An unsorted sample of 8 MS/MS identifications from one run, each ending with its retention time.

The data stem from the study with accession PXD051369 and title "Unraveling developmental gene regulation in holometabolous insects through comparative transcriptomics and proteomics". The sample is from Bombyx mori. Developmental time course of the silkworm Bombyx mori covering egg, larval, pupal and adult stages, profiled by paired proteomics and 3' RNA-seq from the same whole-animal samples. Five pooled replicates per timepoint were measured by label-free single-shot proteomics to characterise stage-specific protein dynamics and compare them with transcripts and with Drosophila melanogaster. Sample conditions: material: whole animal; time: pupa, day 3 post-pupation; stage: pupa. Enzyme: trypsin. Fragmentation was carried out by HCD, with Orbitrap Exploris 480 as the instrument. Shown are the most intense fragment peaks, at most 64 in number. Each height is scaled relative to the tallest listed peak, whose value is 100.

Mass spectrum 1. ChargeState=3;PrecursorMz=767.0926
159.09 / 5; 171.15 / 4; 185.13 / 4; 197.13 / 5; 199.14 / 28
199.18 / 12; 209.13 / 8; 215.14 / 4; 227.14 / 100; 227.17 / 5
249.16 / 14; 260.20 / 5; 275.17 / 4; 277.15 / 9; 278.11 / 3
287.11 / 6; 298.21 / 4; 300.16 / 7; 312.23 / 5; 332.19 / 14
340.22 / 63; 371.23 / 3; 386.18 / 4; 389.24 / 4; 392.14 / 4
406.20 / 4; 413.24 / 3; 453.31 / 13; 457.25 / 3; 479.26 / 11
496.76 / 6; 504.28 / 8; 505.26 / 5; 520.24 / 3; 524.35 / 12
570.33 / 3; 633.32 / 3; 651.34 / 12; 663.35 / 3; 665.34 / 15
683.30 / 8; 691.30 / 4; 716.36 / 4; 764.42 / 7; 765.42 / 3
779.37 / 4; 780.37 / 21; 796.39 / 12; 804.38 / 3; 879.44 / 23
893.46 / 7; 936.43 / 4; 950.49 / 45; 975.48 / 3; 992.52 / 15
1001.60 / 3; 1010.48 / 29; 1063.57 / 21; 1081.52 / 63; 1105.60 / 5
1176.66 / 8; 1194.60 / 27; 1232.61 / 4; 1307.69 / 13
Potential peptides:
1. IYEYNILTIILGELFDELK	0.90
Peak annotations:
159.09 / 5 [?]; 171.15 / 4 [?]; 185.13 / 4 [?]; 197.13 / 5 [?]; 199.14 / 28 [?]
199.18 / 12 [?]; 209.13 / 8 [?]; 215.14 / 4 [?]; 227.14 / 100 [?]; 227.17 / 5 [?]
249.16 / 14 [a2]; 260.20 / 5 [y2]; 275.17 / 4 [?]; 277.15 / 9 [b2]; 278.11 / 3 [?]
287.11 / 6 [?]; 298.21 / 4 [?]; 300.16 / 7 [int. LGE]; 312.23 / 5 [?]; 332.19 / 14 [?]
340.22 / 63 [?]; 371.23 / 3 [y3-H2O]; 386.18 / 4 [?]; 389.24 / 4 [y3]; 392.14 / 4 [int. FDE]
406.20 / 4 [b3]; 413.24 / 3 [int. ILGE]; 453.31 / 13 [?]; 457.25 / 3 [?]; 479.26 / 11 [?]
496.76 / 6 [?]; 504.28 / 8 [y4]; 505.26 / 5 [?]; 520.24 / 3 [int. EYNI]; 524.35 / 12 [?]
570.33 / 3 [?]; 633.32 / 3 [y5-H2O]; 651.34 / 12 [y5]; 663.35 / 3 [?]; 665.34 / 15 [?]
683.30 / 8 [?]; 691.30 / 4 [?]; 716.36 / 4 [?]; 764.42 / 7 [y6]; 765.42 / 3 [?]
779.37 / 4 [b6-NH3]; 780.37 / 21 [?]; 796.39 / 12 [b6]; 804.38 / 3 [?]; 879.44 / 23 [?]
893.46 / 7 [y7]; 936.43 / 4 [?]; 950.49 / 45 [y8]; 975.48 / 3 [?]; 992.52 / 15 [b8-H2O]
1001.60 / 3 [?]; 1010.48 / 29 [?]; 1063.57 / 21 [y9]; 1081.52 / 63 [?]; 1105.60 / 5 [b9-H2O]
1176.66 / 8 [y10]; 1194.60 / 27 [?]; 1232.61 / 4 [?]; 1307.69 / 13 [?]
Elution time: 115.2 minutes

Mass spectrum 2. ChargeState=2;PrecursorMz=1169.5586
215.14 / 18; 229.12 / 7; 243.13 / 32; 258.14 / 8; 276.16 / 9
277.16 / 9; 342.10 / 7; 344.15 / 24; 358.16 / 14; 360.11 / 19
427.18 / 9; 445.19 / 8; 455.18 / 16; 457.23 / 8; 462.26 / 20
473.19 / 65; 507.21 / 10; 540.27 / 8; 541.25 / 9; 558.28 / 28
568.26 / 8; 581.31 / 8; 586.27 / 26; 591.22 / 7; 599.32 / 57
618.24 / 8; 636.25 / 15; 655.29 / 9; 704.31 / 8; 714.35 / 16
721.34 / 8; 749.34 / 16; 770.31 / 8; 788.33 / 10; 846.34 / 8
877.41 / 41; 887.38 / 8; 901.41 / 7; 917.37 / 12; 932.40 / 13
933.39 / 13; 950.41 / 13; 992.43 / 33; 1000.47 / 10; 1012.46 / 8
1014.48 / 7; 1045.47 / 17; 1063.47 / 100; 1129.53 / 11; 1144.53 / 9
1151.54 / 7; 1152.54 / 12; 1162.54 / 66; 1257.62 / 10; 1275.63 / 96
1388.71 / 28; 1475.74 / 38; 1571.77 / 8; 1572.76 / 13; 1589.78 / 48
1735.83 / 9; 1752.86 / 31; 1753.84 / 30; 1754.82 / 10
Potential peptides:
1. LEDDLYNSILVADYDHSVEK	0.99
Peak annotations:
215.14 / 18 [a2]; 229.12 / 7 [int. DL]; 243.13 / 32 [b2]; 258.14 / 8 [y2-H2O]; 276.16 / 9 [y2]
277.16 / 9 [int. LY]; 342.10 / 7 [int. EDD-H2O]; 344.15 / 24 [int. DDL]; 358.16 / 14 [b3]; 360.11 / 19 [int. EDD]
427.18 / 9 [?]; 445.19 / 8 [a4]; 455.18 / 16 [b4-H2O]; 457.23 / 8 [?]; 462.26 / 20 [y4]
473.19 / 65 [b4]; 507.21 / 10 [int. DDLY]; 540.27 / 8 [?]; 541.25 / 9 [?]; 558.28 / 28 [a5]
568.26 / 8 [b5-H2O]; 581.31 / 8 [y5-H2O]; 586.27 / 26 [b5]; 591.22 / 7 [?]; 599.32 / 57 [y5]
618.24 / 8 [?]; 636.25 / 15 [?]; 655.29 / 9 [?]; 704.31 / 8 [?]; 714.35 / 16 [y6]
721.34 / 8 [a6]; 749.34 / 16 [b6]; 770.31 / 8 [?]; 788.33 / 10 [?]; 846.34 / 8 [?]
877.41 / 41 [y7]; 887.38 / 8 [?]; 901.41 / 7 [?]; 917.37 / 12 [?]; 932.40 / 13 [b8-H2O]
933.39 / 13 [b8-NH3]; 950.41 / 13 [b8]; 992.43 / 33 [y8]; 1000.47 / 10 [?]; 1012.46 / 8 [?]
1014.48 / 7 [?]; 1045.47 / 17 [?]; 1063.47 / 100 [?]; 1129.53 / 11 [?]; 1144.53 / 9 [y10-H2O]
1151.54 / 7 [?]; 1152.54 / 12 [?]; 1162.54 / 66 [y10]; 1257.62 / 10 [?]; 1275.63 / 96 [?]
1388.71 / 28 [y12]; 1475.74 / 38 [y13]; 1571.77 / 8 [y14-H2O]; 1572.76 / 13 [y14-NH3]; 1589.78 / 48 [y14]
1735.83 / 9 [y15-NH3]; 1752.86 / 31 [y15]; 1753.84 / 30 [?]; 1754.82 / 10 [?]
Elution time: 96.9 minutes

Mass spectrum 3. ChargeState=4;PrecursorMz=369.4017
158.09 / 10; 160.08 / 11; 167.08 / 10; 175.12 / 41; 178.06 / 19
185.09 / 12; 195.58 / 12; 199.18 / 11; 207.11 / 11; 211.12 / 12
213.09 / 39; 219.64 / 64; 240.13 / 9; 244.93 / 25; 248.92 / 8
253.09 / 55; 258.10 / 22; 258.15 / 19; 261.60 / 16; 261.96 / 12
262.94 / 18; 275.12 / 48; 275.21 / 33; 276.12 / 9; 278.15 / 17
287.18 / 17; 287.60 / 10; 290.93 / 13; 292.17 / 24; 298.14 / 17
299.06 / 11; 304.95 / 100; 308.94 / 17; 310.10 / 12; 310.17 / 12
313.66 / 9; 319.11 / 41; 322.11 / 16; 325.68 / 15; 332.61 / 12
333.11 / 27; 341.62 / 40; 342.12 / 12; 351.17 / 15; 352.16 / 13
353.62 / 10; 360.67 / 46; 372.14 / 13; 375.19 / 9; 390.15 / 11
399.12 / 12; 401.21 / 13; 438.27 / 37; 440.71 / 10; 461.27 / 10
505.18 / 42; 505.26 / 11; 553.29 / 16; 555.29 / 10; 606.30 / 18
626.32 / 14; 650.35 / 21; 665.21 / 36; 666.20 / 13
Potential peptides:
1. HHDDC(cam)C(cam)PDYKK	0.99
Peak annotations:
158.09 / 10 [?]; 160.08 / 11 [?]; 167.08 / 10 [?]; 175.12 / 41 [?]; 178.06 / 19 [?]
185.09 / 12 [?]; 195.58 / 12 [b3^2]; 199.18 / 11 [?]; 207.11 / 11 [?]; 211.12 / 12 [y3-NH3^2]
213.09 / 39 [?]; 219.64 / 64 [y3^2]; 240.13 / 9 [?]; 244.93 / 25 [?]; 248.92 / 8 [?]
253.09 / 55 [b4^2]; 258.10 / 22 [?]; 258.15 / 19 [?]; 261.60 / 16 [?]; 261.96 / 12 [?]
262.94 / 18 [?]; 275.12 / 48 [b2]; 275.21 / 33 [y2]; 276.12 / 9 [?]; 278.15 / 17 [?]
287.18 / 17 [?]; 287.60 / 10 [?]; 290.93 / 13 [?]; 292.17 / 24 [?]; 298.14 / 17 [?]
299.06 / 11 [?]; 304.95 / 100 [?]; 308.94 / 17 [?]; 310.10 / 12 [?]; 310.17 / 12 [?]
313.66 / 9 [?]; 319.11 / 41 [?]; 322.11 / 16 [?]; 325.68 / 15 [y5^2]; 332.61 / 12 [?]
333.11 / 27 [b5^2]; 341.62 / 40 [?]; 342.12 / 12 [?]; 351.17 / 15 [?]; 352.16 / 13 [?]
353.62 / 10 [?]; 360.67 / 46 [?]; 372.14 / 13 [b3-H2O]; 375.19 / 9 [?]; 390.15 / 11 [b3]
399.12 / 12 [?]; 401.21 / 13 [?]; 438.27 / 37 [y3]; 440.71 / 10 [?]; 461.27 / 10 [?]
505.18 / 42 [b4]; 505.26 / 11 [?]; 553.29 / 16 [y4]; 555.29 / 10 [?]; 606.30 / 18 [?]
626.32 / 14 [?]; 650.35 / 21 [y5]; 665.21 / 36 [b5]; 666.20 / 13 [?]
Elution time: 15.9 minutes

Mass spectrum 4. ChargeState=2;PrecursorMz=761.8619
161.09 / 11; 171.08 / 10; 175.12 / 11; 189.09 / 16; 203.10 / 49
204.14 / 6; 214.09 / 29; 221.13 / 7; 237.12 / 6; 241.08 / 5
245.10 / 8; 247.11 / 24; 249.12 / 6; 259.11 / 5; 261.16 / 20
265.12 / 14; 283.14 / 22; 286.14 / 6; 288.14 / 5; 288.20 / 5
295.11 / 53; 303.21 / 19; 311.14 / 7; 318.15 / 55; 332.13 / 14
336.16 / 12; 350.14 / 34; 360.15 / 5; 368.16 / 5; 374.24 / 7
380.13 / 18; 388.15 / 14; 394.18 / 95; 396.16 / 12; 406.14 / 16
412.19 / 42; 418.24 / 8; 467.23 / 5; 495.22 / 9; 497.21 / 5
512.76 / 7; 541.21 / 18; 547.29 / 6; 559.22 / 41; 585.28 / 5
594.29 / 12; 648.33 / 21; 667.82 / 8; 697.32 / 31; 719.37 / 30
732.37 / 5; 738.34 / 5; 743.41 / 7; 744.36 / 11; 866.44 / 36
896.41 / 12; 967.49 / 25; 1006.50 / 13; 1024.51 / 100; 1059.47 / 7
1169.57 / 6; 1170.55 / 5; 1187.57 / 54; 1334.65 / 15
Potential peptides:
1. STFYGTFATEDRK	0.99
Peak annotations:
161.09 / 11 [a2]; 171.08 / 10 [b2-H2O]; 175.12 / 11 [?]; 189.09 / 16 [b2]; 203.10 / 49 [?]
204.14 / 6 [?]; 214.09 / 29 [?]; 221.13 / 7 [int. TF-CO]; 237.12 / 6 [?]; 241.08 / 5 [?]
245.10 / 8 [?]; 247.11 / 24 [?]; 249.12 / 6 [int. TF]; 259.11 / 5 [?]; 261.16 / 20 [?]
265.12 / 14 [?]; 283.14 / 22 [?]; 286.14 / 6 [?]; 288.14 / 5 [?]; 288.20 / 5 [?]
295.11 / 53 [?]; 303.21 / 19 [y2]; 311.14 / 7 [?]; 318.15 / 55 [b3-H2O]; 332.13 / 14 [?]
336.16 / 12 [b3]; 350.14 / 34 [?]; 360.15 / 5 [?]; 368.16 / 5 [int. FYG]; 374.24 / 7 [?]
380.13 / 18 [?]; 388.15 / 14 [?]; 394.18 / 95 [int. TFY-H2O]; 396.16 / 12 [?]; 406.14 / 16 [?]
412.19 / 42 [int. TFY]; 418.24 / 8 [y3]; 467.23 / 5 [?]; 495.22 / 9 [?]; 497.21 / 5 [?]
512.76 / 7 [y9^2]; 541.21 / 18 [?]; 547.29 / 6 [y4]; 559.22 / 41 [?]; 585.28 / 5 [y10-H2O^2]
594.29 / 12 [y10^2]; 648.33 / 21 [y5]; 667.82 / 8 [y11^2]; 697.32 / 31 [?]; 719.37 / 30 [y6]
732.37 / 5 [?]; 738.34 / 5 [?]; 743.41 / 7 [?]; 744.36 / 11 [?]; 866.44 / 36 [y7]
896.41 / 12 [?]; 967.49 / 25 [y8]; 1006.50 / 13 [y9-H2O]; 1024.51 / 100 [y9]; 1059.47 / 7 [?]
1169.57 / 6 [y10-H2O]; 1170.55 / 5 [y10-NH3]; 1187.57 / 54 [y10]; 1334.65 / 15 [y11]
Elution time: 56.7 minutes

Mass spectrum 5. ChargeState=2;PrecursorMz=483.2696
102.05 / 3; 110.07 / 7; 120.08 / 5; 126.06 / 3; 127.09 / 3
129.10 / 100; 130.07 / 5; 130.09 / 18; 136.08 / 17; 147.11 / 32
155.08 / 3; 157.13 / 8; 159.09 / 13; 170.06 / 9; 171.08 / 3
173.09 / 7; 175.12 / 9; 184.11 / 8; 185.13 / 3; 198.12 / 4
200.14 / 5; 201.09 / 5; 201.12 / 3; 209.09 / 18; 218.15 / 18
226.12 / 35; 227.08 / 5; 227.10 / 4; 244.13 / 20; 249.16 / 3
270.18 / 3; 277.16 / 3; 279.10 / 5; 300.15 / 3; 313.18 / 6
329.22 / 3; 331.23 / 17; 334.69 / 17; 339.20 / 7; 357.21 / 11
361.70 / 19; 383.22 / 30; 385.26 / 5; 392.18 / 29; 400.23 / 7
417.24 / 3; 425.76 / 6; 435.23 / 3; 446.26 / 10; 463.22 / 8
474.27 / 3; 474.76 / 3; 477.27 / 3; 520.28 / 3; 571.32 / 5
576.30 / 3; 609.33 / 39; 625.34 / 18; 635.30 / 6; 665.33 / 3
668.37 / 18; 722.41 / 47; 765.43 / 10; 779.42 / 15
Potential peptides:
1. DKIYDLAK	0.99
Peak annotations:
102.05 / 3 [?]; 110.07 / 7 [?]; 120.08 / 5 [?]; 126.06 / 3 [?]; 127.09 / 3 [?]
129.10 / 100 [y1-H2O]; 130.07 / 5 [?]; 130.09 / 18 [y1-NH3]; 136.08 / 17 [Y immonium]; 147.11 / 32 [y1]
155.08 / 3 [?]; 157.13 / 8 [int. LA-CO]; 159.09 / 13 [?]; 170.06 / 9 [?]; 171.08 / 3 [?]
173.09 / 7 [?]; 175.12 / 9 [?]; 184.11 / 8 [?]; 185.13 / 3 [int. LA]; 198.12 / 4 [?]
200.14 / 5 [y2-H2O]; 201.09 / 5 [?]; 201.12 / 3 [y2-NH3]; 209.09 / 18 [?]; 218.15 / 18 [y2]
226.12 / 35 [b2-H2O]; 227.08 / 5 [?]; 227.10 / 4 [b2-NH3]; 244.13 / 20 [b2]; 249.16 / 3 [int. IY-CO]
270.18 / 3 [?]; 277.16 / 3 [int. IY]; 279.10 / 5 [int. YD]; 300.15 / 3 [int. DLA]; 313.18 / 6 [?]
329.22 / 3 [a3]; 331.23 / 17 [y3]; 334.69 / 17 [?]; 339.20 / 7 [b3-H2O]; 357.21 / 11 [b3]
361.70 / 19 [?]; 383.22 / 30 [?]; 385.26 / 5 [?]; 392.18 / 29 [int. IYD]; 400.23 / 7 [?]
417.24 / 3 [y7-NH3^2]; 425.76 / 6 [y7^2]; 435.23 / 3 [?]; 446.26 / 10 [y4]; 463.22 / 8 [int. YDLA]
474.27 / 3 [precursor-H2O^2]; 474.76 / 3 [precursor-NH3^2]; 477.27 / 3 [?]; 520.28 / 3 [b4]; 571.32 / 5 [?]
576.30 / 3 [?]; 609.33 / 39 [y5]; 625.34 / 18 [?]; 635.30 / 6 [b5]; 665.33 / 3 [?]
668.37 / 18 [?]; 722.41 / 47 [y6]; 765.43 / 10 [?]; 779.42 / 15 [?]
Elution time: 45.9 minutes

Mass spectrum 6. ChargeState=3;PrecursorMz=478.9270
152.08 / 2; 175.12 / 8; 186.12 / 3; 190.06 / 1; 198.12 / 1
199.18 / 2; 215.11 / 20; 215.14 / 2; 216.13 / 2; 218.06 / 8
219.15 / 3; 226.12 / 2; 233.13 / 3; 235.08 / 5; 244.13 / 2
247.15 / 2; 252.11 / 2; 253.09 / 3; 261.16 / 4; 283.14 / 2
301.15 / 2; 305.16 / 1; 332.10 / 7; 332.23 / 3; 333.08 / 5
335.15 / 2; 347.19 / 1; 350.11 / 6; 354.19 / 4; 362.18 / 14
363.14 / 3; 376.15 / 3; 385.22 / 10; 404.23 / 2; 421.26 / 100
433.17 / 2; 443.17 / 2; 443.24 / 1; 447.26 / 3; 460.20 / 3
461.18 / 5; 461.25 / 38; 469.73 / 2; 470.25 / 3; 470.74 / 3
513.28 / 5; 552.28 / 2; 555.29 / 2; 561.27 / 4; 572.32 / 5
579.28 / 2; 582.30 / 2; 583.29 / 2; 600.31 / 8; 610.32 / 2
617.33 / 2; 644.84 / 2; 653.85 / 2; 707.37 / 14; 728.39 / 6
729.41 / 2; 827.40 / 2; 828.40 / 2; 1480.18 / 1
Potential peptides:
1. RIDQSKPYDGKK	0.99
Peak annotations:
152.08 / 2 [?]; 175.12 / 8 [?]; 186.12 / 3 [?]; 190.06 / 1 [?]; 198.12 / 1 [?]
199.18 / 2 [?]; 215.11 / 20 [?]; 215.14 / 2 [?]; 216.13 / 2 [?]; 218.06 / 8 [?]
219.15 / 3 [?]; 226.12 / 2 [?]; 233.13 / 3 [?]; 235.08 / 5 [?]; 244.13 / 2 [?]
247.15 / 2 [?]; 252.11 / 2 [?]; 253.09 / 3 [?]; 261.16 / 4 [?]; 283.14 / 2 [?]
301.15 / 2 [?]; 305.16 / 1 [?]; 332.10 / 7 [?]; 332.23 / 3 [y3]; 333.08 / 5 [?]
335.15 / 2 [?]; 347.19 / 1 [?]; 350.11 / 6 [?]; 354.19 / 4 [y6^2]; 362.18 / 14 [?]
363.14 / 3 [?]; 376.15 / 3 [?]; 385.22 / 10 [b3]; 404.23 / 2 [b7-H2O^2]; 421.26 / 100 [?]
433.17 / 2 [?]; 443.17 / 2 [?]; 443.24 / 1 [?]; 447.26 / 3 [y4]; 460.20 / 3 [?]
461.18 / 5 [?]; 461.25 / 38 [?]; 469.73 / 2 [?]; 470.25 / 3 [?]; 470.74 / 3 [?]
513.28 / 5 [b4]; 552.28 / 2 [b9^2]; 555.29 / 2 [?]; 561.27 / 4 [?]; 572.32 / 5 [a5]
579.28 / 2 [?]; 582.30 / 2 [b5-H2O]; 583.29 / 2 [y10^2]; 600.31 / 8 [b5]; 610.32 / 2 [y5]
617.33 / 2 [?]; 644.84 / 2 [b11^2]; 653.85 / 2 [?]; 707.37 / 14 [y6]; 728.39 / 6 [?]
729.41 / 2 [?]; 827.40 / 2 [?]; 828.40 / 2 [?]; 1480.18 / 1 [?]
Elution time: 18.3 minutes

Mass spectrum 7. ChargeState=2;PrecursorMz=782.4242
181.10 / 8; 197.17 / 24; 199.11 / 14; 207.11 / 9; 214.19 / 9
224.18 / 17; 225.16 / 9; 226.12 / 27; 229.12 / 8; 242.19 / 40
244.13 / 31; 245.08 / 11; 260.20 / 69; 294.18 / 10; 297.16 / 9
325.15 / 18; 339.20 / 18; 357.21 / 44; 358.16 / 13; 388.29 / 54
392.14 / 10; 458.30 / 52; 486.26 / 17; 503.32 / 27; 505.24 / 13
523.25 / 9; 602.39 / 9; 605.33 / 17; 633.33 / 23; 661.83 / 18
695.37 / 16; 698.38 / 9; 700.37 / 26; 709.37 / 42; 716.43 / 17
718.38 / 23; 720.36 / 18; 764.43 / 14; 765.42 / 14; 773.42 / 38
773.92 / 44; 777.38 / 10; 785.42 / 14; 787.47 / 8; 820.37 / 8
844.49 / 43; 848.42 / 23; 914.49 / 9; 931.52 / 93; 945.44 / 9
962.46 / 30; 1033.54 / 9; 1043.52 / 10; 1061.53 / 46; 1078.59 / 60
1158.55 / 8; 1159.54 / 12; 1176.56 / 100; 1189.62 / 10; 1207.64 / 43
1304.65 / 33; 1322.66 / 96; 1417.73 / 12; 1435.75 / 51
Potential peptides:
1. KLDEFSGANVDKLK	0.99
Peak annotations:
181.10 / 8 [?]; 197.17 / 24 [?]; 199.11 / 14 [?]; 207.11 / 9 [?]; 214.19 / 9 [a2]
224.18 / 17 [b2-H2O]; 225.16 / 9 [b2-NH3]; 226.12 / 27 [?]; 229.12 / 8 [int. LD]; 242.19 / 40 [b2]
244.13 / 31 [int. DK]; 245.08 / 11 [int. DE]; 260.20 / 69 [y2]; 294.18 / 10 [?]; 297.16 / 9 [?]
325.15 / 18 [?]; 339.20 / 18 [b3-H2O]; 357.21 / 44 [b3]; 358.16 / 13 [int. LDE]; 388.29 / 54 [y3]
392.14 / 10 [int. DEF]; 458.30 / 52 [?]; 486.26 / 17 [b4]; 503.32 / 27 [y4]; 505.24 / 13 [?]
523.25 / 9 [?]; 602.39 / 9 [y5]; 605.33 / 17 [a5]; 633.33 / 23 [b5]; 661.83 / 18 [y12^2]
695.37 / 16 [?]; 698.38 / 9 [?]; 700.37 / 26 [b13-H2O^2]; 709.37 / 42 [b13^2]; 716.43 / 17 [y6]
718.38 / 23 [y13^2]; 720.36 / 18 [b6]; 764.43 / 14 [?]; 765.42 / 14 [?]; 773.42 / 38 [precursor-H2O^2]
773.92 / 44 [precursor-NH3^2]; 777.38 / 10 [b7]; 785.42 / 14 [?]; 787.47 / 8 [y7]; 820.37 / 8 [?]
844.49 / 43 [y8]; 848.42 / 23 [b8]; 914.49 / 9 [y9-NH3]; 931.52 / 93 [y9]; 945.44 / 9 [b9-NH3]
962.46 / 30 [b9]; 1033.54 / 9 [?]; 1043.52 / 10 [b10-H2O]; 1061.53 / 46 [b10]; 1078.59 / 60 [y10]
1158.55 / 8 [b11-H2O]; 1159.54 / 12 [b11-NH3]; 1176.56 / 100 [b11]; 1189.62 / 10 [y11-H2O]; 1207.64 / 43 [y11]
1304.65 / 33 [b12]; 1322.66 / 96 [y12]; 1417.73 / 12 [b13]; 1435.75 / 51 [y13]
Elution time: 52.6 minutes

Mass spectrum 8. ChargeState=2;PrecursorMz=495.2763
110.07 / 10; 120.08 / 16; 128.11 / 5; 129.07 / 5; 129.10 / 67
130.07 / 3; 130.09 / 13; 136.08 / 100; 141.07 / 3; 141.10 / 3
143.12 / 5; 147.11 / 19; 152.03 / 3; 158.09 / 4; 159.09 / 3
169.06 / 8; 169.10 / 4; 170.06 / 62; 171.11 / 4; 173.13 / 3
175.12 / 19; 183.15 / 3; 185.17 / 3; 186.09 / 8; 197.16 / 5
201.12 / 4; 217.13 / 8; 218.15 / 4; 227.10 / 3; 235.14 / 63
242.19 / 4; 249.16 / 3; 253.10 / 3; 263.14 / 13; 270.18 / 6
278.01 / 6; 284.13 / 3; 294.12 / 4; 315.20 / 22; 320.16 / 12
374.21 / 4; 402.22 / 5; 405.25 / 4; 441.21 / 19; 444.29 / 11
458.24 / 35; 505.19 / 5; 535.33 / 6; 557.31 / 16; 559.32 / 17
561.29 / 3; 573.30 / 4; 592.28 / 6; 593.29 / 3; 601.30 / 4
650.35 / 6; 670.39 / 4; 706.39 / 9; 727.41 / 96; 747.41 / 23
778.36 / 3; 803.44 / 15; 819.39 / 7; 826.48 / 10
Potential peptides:
1. YVGLVPGER	0.99
Peak annotations:
110.07 / 10 [?]; 120.08 / 16 [?]; 128.11 / 5 [?]; 129.07 / 5 [?]; 129.10 / 67 [?]
130.07 / 3 [?]; 130.09 / 13 [?]; 136.08 / 100 [Y immonium]; 141.07 / 3 [?]; 141.10 / 3 [?]
143.12 / 5 [int. GL-CO]; 147.11 / 19 [?]; 152.03 / 3 [?]; 158.09 / 4 [y1-NH3]; 159.09 / 3 [?]
169.06 / 8 [?]; 169.10 / 4 [?]; 170.06 / 62 [?]; 171.11 / 4 [int. GL]; 173.13 / 3 [?]
175.12 / 19 [y1]; 183.15 / 3 [?]; 185.17 / 3 [?]; 186.09 / 8 [?]; 197.16 / 5 [?]
201.12 / 4 [?]; 217.13 / 8 [?]; 218.15 / 4 [?]; 227.10 / 3 [?]; 235.14 / 63 [a2]
242.19 / 4 [?]; 249.16 / 3 [?]; 253.10 / 3 [?]; 263.14 / 13 [b2]; 270.18 / 6 [int. VGL]
278.01 / 6 [?]; 284.13 / 3 [int. PGE]; 294.12 / 4 [?]; 315.20 / 22 [?]; 320.16 / 12 [b3]
374.21 / 4 [?]; 402.22 / 5 [?]; 405.25 / 4 [?]; 441.21 / 19 [y4-NH3]; 444.29 / 11 [?]
458.24 / 35 [y4]; 505.19 / 5 [?]; 535.33 / 6 [?]; 557.31 / 16 [y5]; 559.32 / 17 [?]
561.29 / 3 [?]; 573.30 / 4 [?]; 592.28 / 6 [?]; 593.29 / 3 [?]; 601.30 / 4 [?]
650.35 / 6 [?]; 670.39 / 4 [y6]; 706.39 / 9 [?]; 727.41 / 96 [y7]; 747.41 / 23 [?]
778.36 / 3 [?]; 803.44 / 15 [?]; 819.39 / 7 [?]; 826.48 / 10 [y8]
Elution time: 59.1 minutes